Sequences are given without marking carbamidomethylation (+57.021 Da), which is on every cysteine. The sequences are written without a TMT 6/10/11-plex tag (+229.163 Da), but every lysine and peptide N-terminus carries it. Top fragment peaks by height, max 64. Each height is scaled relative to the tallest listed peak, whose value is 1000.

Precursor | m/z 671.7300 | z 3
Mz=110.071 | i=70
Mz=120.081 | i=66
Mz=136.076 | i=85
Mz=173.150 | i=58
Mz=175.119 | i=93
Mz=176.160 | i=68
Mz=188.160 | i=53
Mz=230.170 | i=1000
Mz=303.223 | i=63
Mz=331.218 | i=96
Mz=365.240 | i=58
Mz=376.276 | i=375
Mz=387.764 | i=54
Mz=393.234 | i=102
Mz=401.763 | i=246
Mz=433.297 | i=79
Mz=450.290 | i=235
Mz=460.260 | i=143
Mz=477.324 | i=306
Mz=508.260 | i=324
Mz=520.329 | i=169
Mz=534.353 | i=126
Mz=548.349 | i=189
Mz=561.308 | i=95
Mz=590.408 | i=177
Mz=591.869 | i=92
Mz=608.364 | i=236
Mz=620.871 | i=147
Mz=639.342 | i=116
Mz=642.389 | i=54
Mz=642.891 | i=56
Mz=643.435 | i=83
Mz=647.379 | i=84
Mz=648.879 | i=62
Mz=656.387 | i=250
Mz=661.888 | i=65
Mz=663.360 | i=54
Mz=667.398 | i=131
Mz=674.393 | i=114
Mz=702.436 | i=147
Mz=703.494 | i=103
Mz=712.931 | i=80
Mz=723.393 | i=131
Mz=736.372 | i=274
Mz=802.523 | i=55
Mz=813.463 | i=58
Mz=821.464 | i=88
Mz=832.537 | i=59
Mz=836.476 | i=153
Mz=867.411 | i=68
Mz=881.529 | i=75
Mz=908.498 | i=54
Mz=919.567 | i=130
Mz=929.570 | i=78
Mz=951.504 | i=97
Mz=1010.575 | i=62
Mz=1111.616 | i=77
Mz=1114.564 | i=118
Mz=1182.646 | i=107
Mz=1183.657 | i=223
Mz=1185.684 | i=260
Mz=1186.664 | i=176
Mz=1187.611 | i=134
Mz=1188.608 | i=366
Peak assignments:
- cleaved tag, 230.170
- y1, 376.276
- y3, 534.353
- y5, 702.436
- b5, 813.463
- b9, 1111.616
Top hit: QQEVVVAGASLPASAK
How sure: highly likely, 90%
Mass error: +0.5 ppm | Backbone bonds with an ion: 5 of 15 | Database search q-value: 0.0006 | Species: Rattus norvegicus | Neutral mass: 2012.168 Da | Stretches of unproven order: Q1-V5, V6-A9, S10-L11, P12-A13, S14-A15

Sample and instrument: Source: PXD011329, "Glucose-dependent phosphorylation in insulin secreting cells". Origin (species): Rattus norvegicus. Sample conditions: strain: INS-1E; material: cell lysate; medium: Krebs-Ringer bicarbonate HEPES buffer; multiplexed conditions: high glucose 16.7 mM and low glucose 2.5 mM at 5, 30 and 60 min. Cleaved with trypsin. The mass spectrometer used for acquisition was LTQ Orbitrap Elite.